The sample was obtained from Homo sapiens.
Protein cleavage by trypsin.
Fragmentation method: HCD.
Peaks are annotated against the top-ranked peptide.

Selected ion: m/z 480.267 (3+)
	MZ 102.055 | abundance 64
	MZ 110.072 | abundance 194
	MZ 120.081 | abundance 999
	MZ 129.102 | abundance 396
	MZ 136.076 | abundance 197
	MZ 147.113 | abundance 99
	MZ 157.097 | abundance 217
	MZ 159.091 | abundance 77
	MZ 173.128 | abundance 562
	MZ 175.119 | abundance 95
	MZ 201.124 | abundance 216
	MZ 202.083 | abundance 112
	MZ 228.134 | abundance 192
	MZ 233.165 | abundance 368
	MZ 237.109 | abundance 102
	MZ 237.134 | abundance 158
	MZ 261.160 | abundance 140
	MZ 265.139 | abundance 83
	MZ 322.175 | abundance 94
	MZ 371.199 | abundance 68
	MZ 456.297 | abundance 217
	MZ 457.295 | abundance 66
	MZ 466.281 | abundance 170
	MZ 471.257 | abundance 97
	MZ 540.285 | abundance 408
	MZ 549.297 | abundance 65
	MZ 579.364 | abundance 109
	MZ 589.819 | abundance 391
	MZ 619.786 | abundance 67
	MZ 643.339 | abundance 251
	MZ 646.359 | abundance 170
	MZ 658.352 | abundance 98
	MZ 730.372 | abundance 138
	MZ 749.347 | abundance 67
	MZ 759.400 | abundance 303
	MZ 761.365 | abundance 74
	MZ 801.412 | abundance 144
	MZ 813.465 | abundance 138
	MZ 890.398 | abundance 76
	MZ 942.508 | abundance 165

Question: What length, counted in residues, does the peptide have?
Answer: The peptide is 11 residues long.

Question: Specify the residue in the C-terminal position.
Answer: Lysine (K)

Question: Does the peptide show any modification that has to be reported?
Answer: No, none to report.

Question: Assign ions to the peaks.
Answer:
- 147.11: y(1)
- 466.28: y(3)
- 579.36: y(4)
- 813.47: y(6)
- 942.51: y(7)
- 540.29: y(8)++
- 589.82: y(9)++
- 646.36: y(10)++
- 261.16: b(2)
- 129.10: y(1)-H2O
- 233.17: a(2)
- 237.13: int(VH)
- 102.06: immonium E
- 110.07: immonium H
- 120.08: immonium F
- 136.08: immonium Y

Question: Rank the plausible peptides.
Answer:
- FLVHESFLYRK - 0.99

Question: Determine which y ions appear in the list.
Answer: y1, y3, y4, y6, y7, y8, y9 and y10.